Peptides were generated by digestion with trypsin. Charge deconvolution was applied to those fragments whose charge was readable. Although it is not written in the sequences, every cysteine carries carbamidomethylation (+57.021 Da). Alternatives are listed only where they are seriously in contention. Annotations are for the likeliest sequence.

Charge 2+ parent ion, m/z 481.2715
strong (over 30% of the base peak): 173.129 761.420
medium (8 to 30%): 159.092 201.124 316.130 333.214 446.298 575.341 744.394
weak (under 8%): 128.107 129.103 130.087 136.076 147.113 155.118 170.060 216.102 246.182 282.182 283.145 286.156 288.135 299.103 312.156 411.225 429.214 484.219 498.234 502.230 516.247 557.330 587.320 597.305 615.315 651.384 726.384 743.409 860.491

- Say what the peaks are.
  147.11 is y1 +K, 246.18 is y2 +V, 333.21 is y3 +S, 446.30 is y4 +I, 575.34 is y5 +E, 761.42 is y6 +W, 860.49 is y7 +V, 201.12 is b2 +TV, 516.25 is b4 +WE, 129.10 is y1-H2O, 130.09 is y1-NH3, 557.33 is y5-H2O, 743.41 is y6-H2O, 744.39 is y6-NH3, 498.23 is b4-H2O, 173.13 is a2, 286.16 is internal VW, 288.14 is internal WE-CO, 316.13 is internal WE, 429.21 is internal WEI, 159.09 is immonium W

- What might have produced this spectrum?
  TVWEISVK
Certainty: 99%

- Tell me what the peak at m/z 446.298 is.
  It is y4 at m/z 446.298: the last 4 residues (ISVK), charge 1+.

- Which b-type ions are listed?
  b2 and b4.

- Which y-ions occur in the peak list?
  y1, y2, y3, y4, y5, y6 and y7.